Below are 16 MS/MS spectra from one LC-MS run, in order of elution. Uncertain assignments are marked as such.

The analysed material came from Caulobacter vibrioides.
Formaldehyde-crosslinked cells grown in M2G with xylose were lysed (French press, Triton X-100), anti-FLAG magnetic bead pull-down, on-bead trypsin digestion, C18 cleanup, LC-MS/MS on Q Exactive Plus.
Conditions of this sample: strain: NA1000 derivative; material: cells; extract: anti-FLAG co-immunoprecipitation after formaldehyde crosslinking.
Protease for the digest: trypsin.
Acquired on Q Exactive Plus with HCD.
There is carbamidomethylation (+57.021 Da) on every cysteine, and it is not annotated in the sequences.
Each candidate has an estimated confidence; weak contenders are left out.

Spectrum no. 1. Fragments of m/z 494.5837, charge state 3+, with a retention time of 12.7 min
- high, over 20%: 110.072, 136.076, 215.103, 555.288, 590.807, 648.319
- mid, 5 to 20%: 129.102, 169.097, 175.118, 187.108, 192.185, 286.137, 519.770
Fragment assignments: b2-H2O 169.10, y1 175.12, b2 187.11, y6 648.32
Top hit: SVEASFGRSGDLTR
Match probability: 40%

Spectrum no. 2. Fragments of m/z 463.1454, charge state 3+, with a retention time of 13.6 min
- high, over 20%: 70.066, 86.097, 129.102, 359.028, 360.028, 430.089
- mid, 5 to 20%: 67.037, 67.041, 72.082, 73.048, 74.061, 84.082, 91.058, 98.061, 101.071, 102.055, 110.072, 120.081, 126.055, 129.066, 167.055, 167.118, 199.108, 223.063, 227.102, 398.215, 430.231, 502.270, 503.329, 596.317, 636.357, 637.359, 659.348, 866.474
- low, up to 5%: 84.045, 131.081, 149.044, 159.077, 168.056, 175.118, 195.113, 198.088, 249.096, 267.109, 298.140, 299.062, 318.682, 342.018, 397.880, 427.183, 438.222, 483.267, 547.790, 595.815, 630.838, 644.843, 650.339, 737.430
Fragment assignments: no ion series assigned
Top hit: unassigned

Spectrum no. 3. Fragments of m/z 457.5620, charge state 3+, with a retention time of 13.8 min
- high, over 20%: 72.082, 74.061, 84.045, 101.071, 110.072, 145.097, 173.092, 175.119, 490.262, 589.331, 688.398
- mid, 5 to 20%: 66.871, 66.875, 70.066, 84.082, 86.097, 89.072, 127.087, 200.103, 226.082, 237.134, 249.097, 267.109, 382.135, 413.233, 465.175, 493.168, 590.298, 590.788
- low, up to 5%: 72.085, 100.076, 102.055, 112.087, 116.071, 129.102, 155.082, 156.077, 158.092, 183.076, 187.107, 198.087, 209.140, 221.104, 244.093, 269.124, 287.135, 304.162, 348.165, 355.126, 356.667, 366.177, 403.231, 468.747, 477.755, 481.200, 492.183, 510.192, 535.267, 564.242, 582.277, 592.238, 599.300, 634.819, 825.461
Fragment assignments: no ion series assigned
Top hit: no confident match
A peptide near this m/z would explain some peaks: TAQDEHVVSVER, 3+, precursor 457.23. Ions: b2 173.09, y1 175.12, y2 304.16, y3 403.23, y4 490.26, y5 589.33, y6 688.40, y7 825.46

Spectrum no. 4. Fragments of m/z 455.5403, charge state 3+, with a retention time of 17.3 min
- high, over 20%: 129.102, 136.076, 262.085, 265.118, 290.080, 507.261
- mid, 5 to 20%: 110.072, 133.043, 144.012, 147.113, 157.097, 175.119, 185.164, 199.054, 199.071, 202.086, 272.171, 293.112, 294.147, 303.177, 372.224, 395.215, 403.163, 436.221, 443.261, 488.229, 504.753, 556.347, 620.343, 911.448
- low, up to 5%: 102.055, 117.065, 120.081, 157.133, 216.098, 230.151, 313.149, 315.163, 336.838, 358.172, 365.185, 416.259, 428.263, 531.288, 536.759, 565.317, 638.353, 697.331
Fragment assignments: immonium E 102.06, immonium H 110.07, immonium Y 136.08, y1 175.12, internal-SGA 216.10, a2 265.12, b2 293.11, internal-PSGA 313.15, y5^2+ 315.16, y10^3+ 358.17, y4-CH4SO 428.26, y9^2+ 488.23, y10-CH4SO^2+ 504.75, y10^2+ 536.76, y5-CH4SO 565.32, y9-CH4SO 911.45
Top hit: YEPSGAMHGIM[Oxidation]R
Match probability: 80%
Alternatives: YEPSGAM[Oxidation]HGIMR (10%)
Protein match: Threonine--tRNA ligase (thrS, B8GZS7)
Probable second peptide in the scan: CELAAAM[Oxidation]K, 2+, precursor 455.21. Ions: y1 147.11, b2 290.08, y2 294.15, y3 365.19, b3 403.16, y4 436.22, y5 507.26, y6 620.34

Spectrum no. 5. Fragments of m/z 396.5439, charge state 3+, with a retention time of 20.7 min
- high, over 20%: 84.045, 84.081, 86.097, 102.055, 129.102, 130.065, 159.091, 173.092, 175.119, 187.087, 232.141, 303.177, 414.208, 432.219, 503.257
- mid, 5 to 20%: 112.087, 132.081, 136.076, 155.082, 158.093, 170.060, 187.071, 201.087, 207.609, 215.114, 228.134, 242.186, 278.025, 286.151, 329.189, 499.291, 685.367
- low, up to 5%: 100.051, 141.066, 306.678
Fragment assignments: immonium E-H2O 84.05, immonium K-NH3 84.08, immonium L/I 86.10, immonium E 102.06, immonium R-NH3 112.09, y1-NH3 158.09, immonium W 159.09, internal-AE-CO 173.09, y1 175.12, internal-AD 187.07, internal-AE 201.09, y4-H2O^2+ 207.61, y2-NH3 215.11, y2 232.14, b2 242.19, y3-NH3 286.15, y3 303.18, y4-H2O 414.21, y4 432.22, b5 499.29, y5 503.26, b6 685.37
Top hit: LKADAWAEAGR
Match probability: 98%
Bonds covered: 7 of 10 | Protein match: Arginine biosynthesis bifunctional protein ArgJ (argJ, Q9A3Y4)

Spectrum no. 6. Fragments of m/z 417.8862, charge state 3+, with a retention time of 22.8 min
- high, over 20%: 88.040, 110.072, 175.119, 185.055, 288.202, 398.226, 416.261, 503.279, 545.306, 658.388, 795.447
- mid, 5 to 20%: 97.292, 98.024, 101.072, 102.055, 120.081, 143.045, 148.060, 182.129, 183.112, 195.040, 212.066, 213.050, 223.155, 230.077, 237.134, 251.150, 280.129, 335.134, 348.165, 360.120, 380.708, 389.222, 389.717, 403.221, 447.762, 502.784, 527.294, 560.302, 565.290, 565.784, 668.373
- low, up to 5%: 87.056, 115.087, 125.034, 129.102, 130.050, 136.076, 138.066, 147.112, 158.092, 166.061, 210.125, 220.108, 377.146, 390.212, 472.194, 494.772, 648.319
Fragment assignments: immonium N 87.06, a1 88.04, immonium Q 101.07, immonium E 102.06, immonium H 110.07, y1-NH3 158.09, y1 175.12, b2-H2O 212.07, b2-NH3 213.05, internal-HL-CO 223.16, b2 230.08, internal-VH 237.13, internal-HL 251.15, y2 288.20, y6-H2O^2+ 389.22, y6-NH3^2+ 389.72, y6^2+ 398.23, y3 416.26, y7^2+ 447.76, y8-H2O^2+ 502.78, y8-NH3^2+ 503.28, y4-H2O 527.29, y4 545.31, y9-NH3^2+ 560.30, y5 658.39, y6 795.45
Top hit: DNQVHLEQLR
Match probability: 99%
Bonds covered: 8 of 9 | Protein match: Chemoreceptor McpA (mcpA, Q00986)

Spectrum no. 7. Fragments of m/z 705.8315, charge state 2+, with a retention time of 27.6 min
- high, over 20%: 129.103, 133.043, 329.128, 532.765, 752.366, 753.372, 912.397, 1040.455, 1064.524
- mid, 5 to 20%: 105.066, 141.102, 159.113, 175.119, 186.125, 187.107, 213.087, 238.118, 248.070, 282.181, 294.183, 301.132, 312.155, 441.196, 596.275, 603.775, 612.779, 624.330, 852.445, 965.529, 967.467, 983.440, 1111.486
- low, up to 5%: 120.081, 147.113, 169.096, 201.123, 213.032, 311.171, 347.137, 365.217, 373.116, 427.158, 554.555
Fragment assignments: immonium F 120.08, y1-H2O 129.10, immonium C(cam) 133.04, y1 147.11, a2 159.11, b2-H2O 169.10, b2 187.11, internal-PD 213.09, internal-SC 248.07, y2 294.18, internal-PDV 312.16, b3-H2O 329.13, b3 347.14, y3 365.22, internal-CPD 373.12, internal-PDVE 441.20, y10^2+ 532.77, y11-H2O^2+ 603.78, y11^2+ 612.78, y6 624.33, y7 753.37, y8 852.45, y9 967.47, y10 1064.52
Top hit: VSCPDVESTAAFK
Match probability: 99%
Bonds covered: 9 of 12 | Protein match: 4-hydroxy-3-methylbut-2-en-1-yl diphosphate synthase (flavodoxin) (ispG, Q9A9W0)

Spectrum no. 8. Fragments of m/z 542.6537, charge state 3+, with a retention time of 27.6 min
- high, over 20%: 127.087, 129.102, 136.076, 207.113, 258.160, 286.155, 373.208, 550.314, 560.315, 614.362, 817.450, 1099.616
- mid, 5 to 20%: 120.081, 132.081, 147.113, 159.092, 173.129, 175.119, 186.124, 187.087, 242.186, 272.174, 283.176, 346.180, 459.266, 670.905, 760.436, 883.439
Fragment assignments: immonium W 159.09, y1 175.12, internal-GK 186.12, internal-IK 242.19, a2 258.16, internal-KPG 283.18, b2 286.16, y3 346.18, y4 459.27, y11^2+ 550.31, y5 560.32, y12^2+ 614.36, y13^2+ 670.91, y7 760.44, y8 817.45, y11 1099.62
Top hit: VWIKPGKGSITINGR
Match probability: 99%
Bonds covered: 9 of 14 | Protein match: Small ribosomal subunit protein uS9 (rpsI, B8H554)

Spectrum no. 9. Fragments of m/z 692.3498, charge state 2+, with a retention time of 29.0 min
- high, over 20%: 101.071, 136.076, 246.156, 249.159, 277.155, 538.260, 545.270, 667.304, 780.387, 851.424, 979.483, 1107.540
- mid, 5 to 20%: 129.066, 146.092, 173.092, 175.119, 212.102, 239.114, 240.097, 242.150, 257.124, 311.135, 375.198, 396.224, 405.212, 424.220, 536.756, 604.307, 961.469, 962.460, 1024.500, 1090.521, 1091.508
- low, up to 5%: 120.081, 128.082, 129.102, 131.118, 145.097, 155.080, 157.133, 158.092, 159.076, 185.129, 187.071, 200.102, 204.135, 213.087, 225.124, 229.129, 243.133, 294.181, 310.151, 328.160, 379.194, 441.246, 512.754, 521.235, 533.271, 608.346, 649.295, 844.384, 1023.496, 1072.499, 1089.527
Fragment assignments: immonium Q 101.07, immonium Y 136.08, internal-AI-CO 157.13, y1-NH3 158.09, y1 175.12, internal-AI 185.13, internal-QA 200.10, internal-IE-H2O 225.12, y2-NH3 229.13, internal-IQ 242.15, internal-IE 243.13, y2 246.16, a2 249.16, internal-QQ 257.12, b2 277.16, internal-QQA 328.16, y3 375.20, b3 405.21, internal-IQQA 441.25, y4-NH3 521.24, b4 533.27, y4 538.26, y9-H2O^2+ 545.27, b5 604.31, y5-H2O 649.30, y5 667.30, y6 780.39, y7 851.42, y8-H2O 961.47, y8-NH3 962.46, y8 979.48, y9-H2O 1089.53, y9-NH3 1090.52, y9 1107.54
Top hit: YIQQAIEYEAR
Match probability: 99%
Bonds covered: 9 of 10 | Protein match: Aspartyl/glutamyl-tRNA(Asn/Gln) amidotransferase subunit B (gatB, Q9A5L1)

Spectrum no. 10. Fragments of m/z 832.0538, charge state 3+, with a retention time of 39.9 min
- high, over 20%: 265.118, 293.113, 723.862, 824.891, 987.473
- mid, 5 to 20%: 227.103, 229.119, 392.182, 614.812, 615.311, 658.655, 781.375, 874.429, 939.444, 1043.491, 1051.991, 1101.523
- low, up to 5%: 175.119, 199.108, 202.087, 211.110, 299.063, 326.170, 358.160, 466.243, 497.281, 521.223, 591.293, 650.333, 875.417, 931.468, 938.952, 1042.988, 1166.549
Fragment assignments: y1 175.12, internal-EP-CO 199.11, internal-EV-H2O 211.11, internal-EP 227.10, internal-EV 229.12, a2 265.12, b2 293.11, internal-VEP 326.17, internal-EVE 358.16, b3 392.18, y8^2+ 466.24, b4 521.22, y5 591.29, y11^2+ 614.81, y11^2+ iso1 615.31, y12^2+ 650.33, y13^2+ 723.86, y14^2+ 781.38, y15^2+ 824.89, y16^2+ 874.43, y8 931.47, y17^2+ 938.95, y18^2+ 987.47, y19-H2O^2+ 1042.99, y9-NH3 1043.49, y19^2+ 1051.99, y20^2+ 1101.52
Top hit: YEVEPEVSDFAPAEPSRPMSTR
Match probability: 99%
Bonds covered: 13 of 21 | Protein match: Localization factor PodJL (podJ, B8GXA0)

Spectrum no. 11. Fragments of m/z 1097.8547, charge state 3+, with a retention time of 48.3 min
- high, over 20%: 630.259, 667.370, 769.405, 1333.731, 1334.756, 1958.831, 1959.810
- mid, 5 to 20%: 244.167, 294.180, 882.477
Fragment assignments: y2 244.17, internal-PPV 294.18, b12^2+ 630.26, y13^2+ 667.37, y7 769.41, y13 1333.73, b19 1958.83
Top hit: SQGDRDEAAEEAVAAEAEEPPVSALPGEELPK
Match probability: 60%

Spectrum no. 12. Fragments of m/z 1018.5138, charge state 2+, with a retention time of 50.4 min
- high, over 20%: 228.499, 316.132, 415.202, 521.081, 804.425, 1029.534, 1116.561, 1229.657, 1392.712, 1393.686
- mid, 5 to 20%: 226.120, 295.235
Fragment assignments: internal-PQ 226.12, b3 316.13, b4 415.20, y8 804.43, y10 1029.53, y11 1116.56, y12 1229.66, y13 1392.71
Top hit: SPMVGTAYLSPQPGADAFVK
Match probability: 90%
Bonds covered: 7 of 19 | Protein match: Biotin carboxyl carrier protein of acetyl-CoA carboxylase (CCNA_01960, A0A0H3C9I8)

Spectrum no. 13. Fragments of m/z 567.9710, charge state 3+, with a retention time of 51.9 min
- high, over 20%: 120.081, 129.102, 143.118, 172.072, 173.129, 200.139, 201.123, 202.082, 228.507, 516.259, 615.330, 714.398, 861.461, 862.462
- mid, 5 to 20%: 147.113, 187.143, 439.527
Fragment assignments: immonium F 120.08, y1-H2O 129.10, y1 147.11, internal-NG 172.07, a2 173.13, b2 201.12, internal-SN 202.08, y4 516.26, y5 615.33, y6 714.40, y7 861.46, y7 iso1 862.46
Top hit: ISNINGELFVVMTHK
Match probability: 90%
Bonds covered: 6 of 14 | Protein match: Chemoreceptor McpA (mcpA, Q00986)

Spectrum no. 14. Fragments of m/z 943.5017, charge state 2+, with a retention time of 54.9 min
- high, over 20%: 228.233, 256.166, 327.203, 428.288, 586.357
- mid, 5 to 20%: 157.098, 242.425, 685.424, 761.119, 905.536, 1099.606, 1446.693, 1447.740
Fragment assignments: b2 157.10, b3 256.17, b4 327.20, y4 428.29, y6 586.36, y7 685.42, y11 1099.61
Top hit: GVVALSEMDGEIVGTPAIK
Match probability: 90%
Bonds covered: 7 of 18 | Protein match: Corrinoid adenosyltransferase (CCNA_00766, A0A0H3C685)

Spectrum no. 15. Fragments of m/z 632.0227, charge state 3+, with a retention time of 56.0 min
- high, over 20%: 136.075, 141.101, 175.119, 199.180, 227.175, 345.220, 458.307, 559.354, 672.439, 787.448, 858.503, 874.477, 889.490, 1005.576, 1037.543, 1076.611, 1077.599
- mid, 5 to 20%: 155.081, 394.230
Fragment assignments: a2 141.10, internal-PG 155.08, y1 175.12, y3 345.22, y4 458.31, y5 559.35, y6 672.44, y8 858.50, b10 889.49, y9 1005.58, y10 1076.61
Top hit: APGVLGHSVAFGELTIVAR
Match probability: 90%
Bonds covered: 8 of 18 | Protein match: NADH-quinone oxidoreductase subunit C (nuoC, Q9A6X2)

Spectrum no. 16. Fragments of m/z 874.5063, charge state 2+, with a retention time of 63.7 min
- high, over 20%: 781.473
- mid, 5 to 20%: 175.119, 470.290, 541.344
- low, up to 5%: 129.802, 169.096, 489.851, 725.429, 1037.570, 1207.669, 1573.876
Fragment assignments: internal-PA 169.10, y1 175.12, y8^2+ 470.29, y5 541.34, y14^2+ 781.47, y9-NH3 1037.57, b11 1207.67
Top hit: ADLPALLDRLEPVVAR
Match probability: 90%
Bonds covered: 4 of 15 | Protein match: 5-methyltetrahydropteroyltriglutamate--homocysteine methyltransferase (metE, Q9AAW1)